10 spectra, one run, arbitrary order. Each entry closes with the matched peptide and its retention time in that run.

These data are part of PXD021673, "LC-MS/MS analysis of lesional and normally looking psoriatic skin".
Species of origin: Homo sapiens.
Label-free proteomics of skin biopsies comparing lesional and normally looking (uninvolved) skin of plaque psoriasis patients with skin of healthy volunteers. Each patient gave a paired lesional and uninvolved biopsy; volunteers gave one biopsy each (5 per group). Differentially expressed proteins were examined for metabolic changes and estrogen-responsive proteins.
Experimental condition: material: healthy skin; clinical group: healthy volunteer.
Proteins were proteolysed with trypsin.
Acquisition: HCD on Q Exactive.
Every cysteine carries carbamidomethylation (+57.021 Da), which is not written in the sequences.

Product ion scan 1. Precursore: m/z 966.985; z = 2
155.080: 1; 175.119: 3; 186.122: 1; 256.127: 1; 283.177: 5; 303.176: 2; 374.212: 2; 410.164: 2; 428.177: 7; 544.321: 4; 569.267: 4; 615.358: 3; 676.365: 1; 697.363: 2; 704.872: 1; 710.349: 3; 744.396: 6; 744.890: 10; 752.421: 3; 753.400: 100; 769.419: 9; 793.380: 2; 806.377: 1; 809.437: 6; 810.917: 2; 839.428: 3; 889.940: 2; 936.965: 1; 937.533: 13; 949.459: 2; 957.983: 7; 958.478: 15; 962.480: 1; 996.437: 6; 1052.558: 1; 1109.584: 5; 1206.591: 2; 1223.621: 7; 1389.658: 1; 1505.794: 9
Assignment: GPTGDPGKNGDKGHAGLAGAR - near certain, 99%
Annotated peaks:
b2	155.080
y1	175.119
internal GK	186.122
b3	256.127
internal PGK	283.177
y3	303.176
y4	374.212
b5-18	410.164
b5	428.177
y6	544.321
internal PGKNGD	569.267
y7	615.358
y14(2+)	676.365
y15(2+)	704.872
b8	710.349
y16-18(2+)	744.396
y16-17(2+)	744.890
y8	752.421
y16(2+)	753.400
b9-18	806.377
y9	809.437
y17(2+)	810.917
y18(2+)	839.428
y19(2+)	889.940
y10	937.533
prec-18(2+)	957.983
prec-17(2+)	958.478
b11	996.437
y11	1052.558
y12	1109.584
y13-17	1206.591
y13	1223.621
b15	1389.658
y16	1505.794
Elution time: 20.6 minutes

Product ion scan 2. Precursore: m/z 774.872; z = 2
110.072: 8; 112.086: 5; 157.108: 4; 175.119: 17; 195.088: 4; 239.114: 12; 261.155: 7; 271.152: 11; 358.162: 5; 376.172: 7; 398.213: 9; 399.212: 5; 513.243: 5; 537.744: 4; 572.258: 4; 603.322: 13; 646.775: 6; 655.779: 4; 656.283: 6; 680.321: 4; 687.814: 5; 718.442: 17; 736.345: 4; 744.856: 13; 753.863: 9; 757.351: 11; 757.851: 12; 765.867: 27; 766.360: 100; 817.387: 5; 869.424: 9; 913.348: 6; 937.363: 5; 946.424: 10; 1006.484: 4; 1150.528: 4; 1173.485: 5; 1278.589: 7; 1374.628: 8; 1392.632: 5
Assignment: GGRQGSHHEQSVNR - near certain, 99%
Annotated peaks:
immonium H	110.072
immonium R-17	112.086
y1-18	157.108
y1	175.119
b3	271.152
b4	399.212
b10(2+)	537.744
b11-18(2+)	572.258
y5	603.322
b7	680.321
b13(2+)	687.814
prec-18(2+)	765.867
prec-17(2+)	766.360
b8	817.387
y7	869.424
b9	946.424
y8	1006.484
y10	1150.528
y11	1278.589
b13	1374.628
Elution time: 16.9 minutes

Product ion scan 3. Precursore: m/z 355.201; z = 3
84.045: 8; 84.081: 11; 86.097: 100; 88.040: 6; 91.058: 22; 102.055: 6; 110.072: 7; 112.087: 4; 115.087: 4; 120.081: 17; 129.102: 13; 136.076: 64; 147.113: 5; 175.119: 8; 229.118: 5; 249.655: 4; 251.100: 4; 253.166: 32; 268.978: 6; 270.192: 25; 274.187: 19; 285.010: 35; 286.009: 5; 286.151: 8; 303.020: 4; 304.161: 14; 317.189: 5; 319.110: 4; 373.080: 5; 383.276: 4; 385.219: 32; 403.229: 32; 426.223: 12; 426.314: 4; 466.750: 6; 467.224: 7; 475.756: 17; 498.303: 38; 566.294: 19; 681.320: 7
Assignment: ERLVYEVR - near certain, 98%
Annotated peaks:
immonium E-18	84.045
immonium L/I	86.097
a1	102.055
immonium R-17	112.087
immonium Y	136.076
y1	175.119
internal EV	229.118
b4(2+)	249.655
internal RL	270.192
y2	274.187
b2	286.151
y3-18	385.219
y3	403.229
b4	498.303
y4	566.294
Elution time: 43.6 minutes

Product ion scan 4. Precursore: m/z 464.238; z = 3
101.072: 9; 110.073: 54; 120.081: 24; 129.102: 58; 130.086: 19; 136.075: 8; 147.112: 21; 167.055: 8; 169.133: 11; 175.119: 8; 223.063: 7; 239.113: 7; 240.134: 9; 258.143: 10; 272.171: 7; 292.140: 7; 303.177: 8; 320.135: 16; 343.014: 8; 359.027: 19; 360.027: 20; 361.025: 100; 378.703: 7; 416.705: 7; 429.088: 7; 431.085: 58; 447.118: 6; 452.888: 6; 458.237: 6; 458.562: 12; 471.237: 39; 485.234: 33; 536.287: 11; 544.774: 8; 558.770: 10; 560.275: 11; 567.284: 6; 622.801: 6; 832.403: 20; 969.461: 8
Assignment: [Gln->pyro-Glu]-QAHLRNEHFQK - near certain, 99%
Annotated peaks:
immonium H	110.073
immonium F	120.081
y1-18	129.102
y1-17	130.086
y1	147.112
y2-17	258.143
a3	292.140
b3	320.135
b7(2+)	416.705
prec-18(3+)	458.237
prec-17(3+)	458.562
b8(2+)	485.234
y8(2+)	536.287
b9(2+)	558.770
b10(2+)	622.801
b7	832.403
b8	969.461
Elution time: 24.9 minutes

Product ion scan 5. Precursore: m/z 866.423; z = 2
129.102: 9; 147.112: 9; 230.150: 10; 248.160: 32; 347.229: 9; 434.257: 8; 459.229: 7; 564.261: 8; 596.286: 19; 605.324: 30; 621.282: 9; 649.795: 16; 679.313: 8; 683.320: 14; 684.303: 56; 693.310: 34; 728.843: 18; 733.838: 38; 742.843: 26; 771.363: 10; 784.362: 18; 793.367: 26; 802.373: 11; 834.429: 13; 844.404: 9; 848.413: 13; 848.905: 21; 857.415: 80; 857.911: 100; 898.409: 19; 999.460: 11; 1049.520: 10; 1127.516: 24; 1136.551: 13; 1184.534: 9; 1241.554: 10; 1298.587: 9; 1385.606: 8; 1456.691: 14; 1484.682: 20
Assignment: GRASSHSSQTQGGGSVTK - near certain, 99%
Annotated peaks:
y1-18	129.102
y1	147.112
y2-18	230.150
y2	248.160
y3	347.229
y4	434.257
b5	459.229
b11(2+)	564.261
b6	596.286
y7	605.324
b13(2+)	621.282
b14(2+)	649.795
b7	683.320
b15-18(2+)	684.303
b15(2+)	693.310
b16-18(2+)	733.838
b16(2+)	742.843
b17-18(2+)	784.362
b17(2+)	793.367
y9	834.429
prec-18(2+)	857.415
prec-17(2+)	857.911
b9	898.409
b10	999.460
y11	1049.520
b11	1127.516
y12	1136.551
b12	1184.534
b13	1241.554
b14	1298.587
b15	1385.606
a16	1456.691
b16	1484.682
Elution time: 17.4 minutes

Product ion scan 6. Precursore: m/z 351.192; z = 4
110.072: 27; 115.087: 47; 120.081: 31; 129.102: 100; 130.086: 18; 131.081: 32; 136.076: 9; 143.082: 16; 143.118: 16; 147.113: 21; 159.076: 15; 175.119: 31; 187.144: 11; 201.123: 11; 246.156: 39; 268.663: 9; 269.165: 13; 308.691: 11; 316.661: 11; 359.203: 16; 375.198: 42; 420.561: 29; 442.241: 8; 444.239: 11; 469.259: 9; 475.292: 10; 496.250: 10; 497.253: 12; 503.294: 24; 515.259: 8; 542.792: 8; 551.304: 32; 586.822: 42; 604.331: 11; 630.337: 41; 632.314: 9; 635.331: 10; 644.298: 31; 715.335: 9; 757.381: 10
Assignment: AASAAREELKEAR - near certain, 99%
Annotated peaks:
a2	115.087
internal AS-28	131.081
b2	143.082
internal AS	159.076
y1	175.119
y2	246.156
y5(2+)	308.691
y3	375.198
y11(3+)	420.561
y12(3+)	444.239
y4	503.294
y9-17(2+)	542.792
y9(2+)	551.304
y10(2+)	586.822
y11(2+)	630.337
Elution time: 22.5 minutes

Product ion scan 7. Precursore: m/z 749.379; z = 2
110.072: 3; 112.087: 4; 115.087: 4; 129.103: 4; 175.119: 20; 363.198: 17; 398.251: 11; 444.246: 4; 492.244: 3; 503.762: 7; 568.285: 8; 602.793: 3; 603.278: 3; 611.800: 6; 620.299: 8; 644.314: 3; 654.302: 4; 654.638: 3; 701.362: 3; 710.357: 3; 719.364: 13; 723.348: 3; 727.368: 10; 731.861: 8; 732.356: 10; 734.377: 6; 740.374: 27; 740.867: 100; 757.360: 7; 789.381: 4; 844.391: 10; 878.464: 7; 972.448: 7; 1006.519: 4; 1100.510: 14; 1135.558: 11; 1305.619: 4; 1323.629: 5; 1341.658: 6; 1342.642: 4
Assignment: AGLRQQSHQESTR - near certain, 99%
Annotated peaks:
immonium H	110.072
immonium R-17	112.087
y1	175.119
y3	363.198
b4	398.251
y4	492.244
b9(2+)	503.762
b10(2+)	568.285
b11-18(2+)	602.793
y5-17	603.278
b11(2+)	611.800
y5	620.299
prec-18(2+)	740.374
prec-17(2+)	740.867
y6	757.360
y7	844.391
b8	878.464
y8	972.448
b9	1006.519
y9	1100.510
b10	1135.558
b12-18	1305.619
b12	1323.629
Elution time: 18.4 minutes

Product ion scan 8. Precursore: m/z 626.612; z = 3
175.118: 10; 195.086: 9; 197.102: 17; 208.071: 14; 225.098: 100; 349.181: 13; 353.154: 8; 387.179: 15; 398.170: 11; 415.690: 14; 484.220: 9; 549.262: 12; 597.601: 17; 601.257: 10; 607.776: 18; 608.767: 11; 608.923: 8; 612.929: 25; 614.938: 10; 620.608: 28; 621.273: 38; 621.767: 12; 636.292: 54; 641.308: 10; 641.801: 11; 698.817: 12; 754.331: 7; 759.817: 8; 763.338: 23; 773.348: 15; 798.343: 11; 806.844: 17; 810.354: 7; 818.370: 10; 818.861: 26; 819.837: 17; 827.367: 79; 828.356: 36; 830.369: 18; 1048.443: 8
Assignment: SHQEDRASHGHSAESSR - near certain, 99%
Annotated peaks:
y1	175.118
internal HG	195.086
a2	197.102
b2	225.098
y3	349.181
b3	353.154
y7(2+)	387.179
y8(2+)	415.690
y9(2+)	484.220
y5	549.262
y16(3+)	597.601
prec-18(3+)	620.608
b11(2+)	621.767
y6	636.292
y12(2+)	641.308
y13(2+)	698.817
y14-18(2+)	754.331
y14(2+)	763.338
y7	773.348
y15-18(2+)	818.370
y15-17(2+)	818.861
y15(2+)	827.367
y8	830.369
b9	1048.443
Elution time: 16.7 minutes

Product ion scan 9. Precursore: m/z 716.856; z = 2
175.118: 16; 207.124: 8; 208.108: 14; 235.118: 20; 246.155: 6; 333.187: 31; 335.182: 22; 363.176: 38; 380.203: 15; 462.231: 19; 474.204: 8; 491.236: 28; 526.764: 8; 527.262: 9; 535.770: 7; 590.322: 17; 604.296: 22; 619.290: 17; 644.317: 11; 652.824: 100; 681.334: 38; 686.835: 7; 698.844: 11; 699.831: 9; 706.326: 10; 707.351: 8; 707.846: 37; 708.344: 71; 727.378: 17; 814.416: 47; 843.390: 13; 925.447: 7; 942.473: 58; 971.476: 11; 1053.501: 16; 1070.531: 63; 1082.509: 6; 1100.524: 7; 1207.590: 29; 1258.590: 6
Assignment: AGPHQQSHKESAR - near certain, 99%
Annotated peaks:
y1	175.118
internal PH-28	207.124
b3-18	208.108
internal PH	235.118
y2	246.155
y3	333.187
a4	335.182
b4	363.176
y4	462.231
b5-17	474.204
b5	491.236
y9-18(2+)	526.764
y9-17(2+)	527.262
y9(2+)	535.770
y5	590.322
y10(2+)	604.296
b6	619.290
y11-17(2+)	644.317
y11(2+)	652.824
y12(2+)	681.334
b7	706.326
prec-18(2+)	707.846
prec-17(2+)	708.344
y6	727.378
y7	814.416
b8	843.390
y8-17	925.447
y8	942.473
b9	971.476
y9-17	1053.501
y9	1070.531
b10-18	1082.509
b10	1100.524
y10	1207.590
b12	1258.590
Elution time: 16.5 minutes

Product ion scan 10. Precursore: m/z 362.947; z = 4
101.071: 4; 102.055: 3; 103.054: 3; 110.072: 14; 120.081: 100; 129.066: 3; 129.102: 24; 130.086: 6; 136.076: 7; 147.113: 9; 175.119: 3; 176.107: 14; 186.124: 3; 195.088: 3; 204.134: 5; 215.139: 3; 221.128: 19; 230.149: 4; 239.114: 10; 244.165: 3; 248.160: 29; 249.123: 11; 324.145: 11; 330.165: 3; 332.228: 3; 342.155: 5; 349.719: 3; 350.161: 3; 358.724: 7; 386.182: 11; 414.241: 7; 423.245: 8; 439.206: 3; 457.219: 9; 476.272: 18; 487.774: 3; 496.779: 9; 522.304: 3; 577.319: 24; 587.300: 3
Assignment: HTFAFELRDKGK - near certain, 99%
Annotated peaks:
immonium E	102.055
immonium H	110.072
immonium F	120.081
y1-18	129.102
y1-17	130.086
y1	147.113
y2-18	186.124
y2	204.134
internal TF-28	221.128
b2	239.114
internal TF	249.123
y3	332.228
y6-18(2+)	349.719
y6(2+)	358.724
b3	386.182
y7-18(2+)	414.241
y7(2+)	423.245
b4-18	439.206
b4	457.219
y8-18(2+)	487.774
y8(2+)	496.779
Elution time: 35.8 minutes